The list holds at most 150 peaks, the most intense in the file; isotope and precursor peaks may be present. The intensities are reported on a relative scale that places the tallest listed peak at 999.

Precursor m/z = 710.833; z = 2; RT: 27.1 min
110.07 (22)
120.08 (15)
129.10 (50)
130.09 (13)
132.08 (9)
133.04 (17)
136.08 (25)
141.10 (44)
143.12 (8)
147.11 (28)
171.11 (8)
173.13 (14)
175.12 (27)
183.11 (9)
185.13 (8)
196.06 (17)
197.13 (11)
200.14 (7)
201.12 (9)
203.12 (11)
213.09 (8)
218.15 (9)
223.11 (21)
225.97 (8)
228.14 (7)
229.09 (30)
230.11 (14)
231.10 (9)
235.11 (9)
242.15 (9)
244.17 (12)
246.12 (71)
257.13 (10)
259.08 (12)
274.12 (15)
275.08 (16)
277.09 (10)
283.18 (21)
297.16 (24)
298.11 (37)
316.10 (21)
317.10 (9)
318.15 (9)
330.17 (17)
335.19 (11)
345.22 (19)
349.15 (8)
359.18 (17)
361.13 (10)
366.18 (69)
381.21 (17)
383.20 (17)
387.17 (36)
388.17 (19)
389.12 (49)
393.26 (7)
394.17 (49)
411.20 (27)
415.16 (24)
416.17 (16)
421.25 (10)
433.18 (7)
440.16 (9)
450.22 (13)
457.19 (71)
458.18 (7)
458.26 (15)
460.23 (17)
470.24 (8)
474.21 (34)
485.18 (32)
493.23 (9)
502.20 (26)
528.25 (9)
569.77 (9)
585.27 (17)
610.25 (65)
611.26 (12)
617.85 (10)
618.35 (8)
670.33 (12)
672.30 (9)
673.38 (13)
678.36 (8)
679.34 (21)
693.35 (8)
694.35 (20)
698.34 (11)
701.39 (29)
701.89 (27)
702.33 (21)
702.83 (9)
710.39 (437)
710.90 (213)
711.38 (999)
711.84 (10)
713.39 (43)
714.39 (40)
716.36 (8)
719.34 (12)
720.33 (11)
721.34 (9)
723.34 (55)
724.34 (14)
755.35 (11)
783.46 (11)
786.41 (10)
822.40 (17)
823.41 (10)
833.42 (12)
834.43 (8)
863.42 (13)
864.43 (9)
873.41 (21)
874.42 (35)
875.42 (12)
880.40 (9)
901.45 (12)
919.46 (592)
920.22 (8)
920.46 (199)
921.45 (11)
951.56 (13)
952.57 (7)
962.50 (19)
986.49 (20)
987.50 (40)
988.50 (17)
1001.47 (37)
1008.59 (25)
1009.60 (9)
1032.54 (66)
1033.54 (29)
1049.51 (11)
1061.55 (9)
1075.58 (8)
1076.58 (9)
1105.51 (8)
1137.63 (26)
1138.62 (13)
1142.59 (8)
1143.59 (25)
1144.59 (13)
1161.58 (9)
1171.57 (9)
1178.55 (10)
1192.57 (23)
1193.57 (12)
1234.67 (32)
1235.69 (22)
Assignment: GGNC(+57.02)LPVIC(+57.02)DSTK
P(correct): 99%
Mods: carbamidomethylation on C4 and carbamidomethylation on C9 | Monoisotopic mass: 1419.6486 Da | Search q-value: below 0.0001 | Order taken from the database: G1-N3, S11-T12
Assignments:
| m/z | ion |
|---|---|
| 129.10 | y1-H2O |
| 130.09 | y1-NH3 |
| 133.04 | imm. C(cam) |
| 147.11 | y1 |
| 229.09 | b3 |
| 335.19 | y3 |
| 361.13 | a4 |
| 389.12 | b4 |
| 450.22 | y4 |
| 460.23 | y8++ |
| 474.21 | a5 |
| 485.18 | b5-NH3 |
| 502.20 | b5 |
| 585.27 | int. PVIC(+57.02)D |
| 610.25 | y5 |
| 611.26 | y5 iso1 |
| 672.30 | int. PVIC(+57.02)DS |
| 698.34 | b7 |
| 702.33 | precursor-NH3++ |
| 723.34 | y6 |
| 724.34 | y6 iso1 |
| 822.40 | y7 |
| 823.41 | y7 iso1 |
| 901.45 | y8-H2O |
| 919.46 | y8 |
| 920.46 | y8 iso1 |
| 921.45 | y8 iso2 |
| 1032.54 | y9 |
| 1033.54 | y9 iso1 |
| 1192.57 | y10 |
| 1193.57 | y10 iso1 |

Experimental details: Species sampled: Scophthalmus maximus. Conditions of this sample: material: liver lipid droplets; time: 48 hours post-injection; treatment: PBS injection (control). Proteins were proteolysed with trypsin. Tandem mass spectra were obtained on Q Exactive HF by means of HCD fragmentation.